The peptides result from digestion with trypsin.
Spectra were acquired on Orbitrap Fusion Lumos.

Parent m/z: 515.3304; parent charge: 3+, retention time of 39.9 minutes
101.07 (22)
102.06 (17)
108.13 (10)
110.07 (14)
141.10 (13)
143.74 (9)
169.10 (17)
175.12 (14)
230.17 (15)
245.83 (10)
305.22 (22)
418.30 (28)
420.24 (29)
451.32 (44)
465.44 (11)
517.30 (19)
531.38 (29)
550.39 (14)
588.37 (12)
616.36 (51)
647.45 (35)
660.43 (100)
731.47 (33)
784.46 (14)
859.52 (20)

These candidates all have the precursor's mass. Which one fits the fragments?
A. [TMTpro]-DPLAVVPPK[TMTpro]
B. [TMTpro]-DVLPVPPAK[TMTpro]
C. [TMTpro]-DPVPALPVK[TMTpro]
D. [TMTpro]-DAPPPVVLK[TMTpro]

[TMTpro]-DPVPALPVK[TMTpro], candidate C. The counts of b and y ions that match are 3 for A, 2 for B, 7 for C and 2 for D.

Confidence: firm
Annotation: 305.22: whole tag; 420.24: b1; 451.32: y1; 517.30: b2; 550.39: y2; 588.37: a3; 616.36: b3; 647.45: y3; 784.46: b5